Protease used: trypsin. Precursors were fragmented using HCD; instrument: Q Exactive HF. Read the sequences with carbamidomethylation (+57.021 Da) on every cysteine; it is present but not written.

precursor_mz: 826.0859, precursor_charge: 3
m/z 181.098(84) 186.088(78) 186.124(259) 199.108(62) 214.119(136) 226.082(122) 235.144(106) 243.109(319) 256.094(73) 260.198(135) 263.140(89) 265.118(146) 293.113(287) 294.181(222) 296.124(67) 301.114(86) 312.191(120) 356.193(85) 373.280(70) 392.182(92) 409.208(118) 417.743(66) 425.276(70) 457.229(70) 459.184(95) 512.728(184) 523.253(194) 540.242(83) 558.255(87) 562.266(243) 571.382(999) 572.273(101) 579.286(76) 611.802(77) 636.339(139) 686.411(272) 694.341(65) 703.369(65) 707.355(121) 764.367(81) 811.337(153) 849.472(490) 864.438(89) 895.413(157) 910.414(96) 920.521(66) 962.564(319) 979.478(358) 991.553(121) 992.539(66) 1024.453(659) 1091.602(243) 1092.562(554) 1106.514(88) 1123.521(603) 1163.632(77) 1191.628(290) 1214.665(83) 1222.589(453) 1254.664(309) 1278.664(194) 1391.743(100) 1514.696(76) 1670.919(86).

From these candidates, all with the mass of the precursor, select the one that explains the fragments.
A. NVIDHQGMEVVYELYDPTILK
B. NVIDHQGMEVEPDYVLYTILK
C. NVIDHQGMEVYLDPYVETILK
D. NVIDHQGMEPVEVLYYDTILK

Option: A; peptide: NVIDHQGMEVVYELYDPTILK.

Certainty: secure, 99%
Assigned peaks: y2+ 260.198, y3+ 373.280, y5+ 571.382, y6+ 686.411, y7+ 849.472, y8+ 962.564, y9+ 1091.602, y10+ 1254.664, b2+ 214.119, b5+ 579.286, b6+ 707.355, b7+ 764.367, b8+ 895.413, b9+ 1024.453, b9++ 512.728, b10+ 1123.521, b10++ 562.266, b11+ 1222.589, b11++ 611.802, b13+ 1514.696, a2+ 186.124, PT-H2O internal 181.098, QG internal 186.088, PT internal 199.108, VY-CO internal 235.144, VY internal 263.140, YE-CO internal 265.118, YE internal 293.113, PTI-H2O internal 294.181, PTI internal 312.191, VYE internal 392.182, PTIL internal 425.276